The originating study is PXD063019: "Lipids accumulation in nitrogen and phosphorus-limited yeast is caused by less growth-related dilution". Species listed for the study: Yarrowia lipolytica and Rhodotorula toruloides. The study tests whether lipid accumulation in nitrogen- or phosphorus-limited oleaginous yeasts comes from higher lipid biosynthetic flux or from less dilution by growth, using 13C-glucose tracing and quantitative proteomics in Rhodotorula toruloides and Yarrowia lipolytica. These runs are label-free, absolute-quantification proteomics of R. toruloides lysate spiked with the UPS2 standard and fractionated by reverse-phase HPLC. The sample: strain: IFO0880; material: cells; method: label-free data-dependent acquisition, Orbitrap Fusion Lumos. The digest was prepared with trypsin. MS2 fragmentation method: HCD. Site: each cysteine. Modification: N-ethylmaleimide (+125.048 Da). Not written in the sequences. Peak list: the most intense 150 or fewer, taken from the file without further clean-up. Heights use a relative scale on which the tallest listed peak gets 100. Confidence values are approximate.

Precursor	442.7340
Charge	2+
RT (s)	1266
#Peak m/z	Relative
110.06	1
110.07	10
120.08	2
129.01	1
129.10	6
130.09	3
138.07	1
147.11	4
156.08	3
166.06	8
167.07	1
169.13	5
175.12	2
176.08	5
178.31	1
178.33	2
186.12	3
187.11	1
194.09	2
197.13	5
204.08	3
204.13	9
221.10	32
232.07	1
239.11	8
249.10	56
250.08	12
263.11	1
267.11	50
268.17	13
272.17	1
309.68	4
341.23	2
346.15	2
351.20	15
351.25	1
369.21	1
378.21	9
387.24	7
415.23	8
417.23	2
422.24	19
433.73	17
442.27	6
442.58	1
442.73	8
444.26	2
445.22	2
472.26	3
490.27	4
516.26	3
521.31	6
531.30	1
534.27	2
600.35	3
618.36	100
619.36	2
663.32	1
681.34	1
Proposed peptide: EHPVAFGK
Reliability: 99%
Modified residues: none | Molecular formula: C41H61N11O11 | Share of listed intensity explained: 78% | Bonds covered: 7 of 7 | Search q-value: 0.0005 | From protein: BY PROTMAP: gi|472581136|gb|EMS18885.1| pyridoxamine-phosphate oxidase [Rhodosporidium toruloides NP11] gi|647402782|emb|CDR48982.1| RHTO0S22e00584g1_1 [Rhodosporidium toruloides] (FGENESH: predicted gene_15.188, A0A0K3CUT5) | Observed mass: 883.453 Da | Order not fixed by the main ion series: none
Fragment ions: 618.36 y6+, 249.10 b2-H2O+, 267.11 b2+, 422.24 y4+, 433.73 prec-H2O++, 351.20 y3+, 268.17 PVA internal, 110.07 immonium H, 204.13 y2+, 378.21 y7++, 239.11 a2+, 442.73 prec++, 415.23 PVAF internal, 521.31 y5+, 129.10 y1-H2O+, 169.13 PV-CO internal, 197.13 PV internal, 147.11 y1+, 309.68 y6++, 130.09 y1-NH3+, 186.12 y2-H2O+, 472.26 PVAFG internal, 516.26 b5-H2O+, 445.22 b4-H2O+, 120.08 immonium F, 534.27 b5+, 346.15 b3-H2O+, 663.32 b6-H2O+, 187.11 y2-NH3+, 681.34 b6+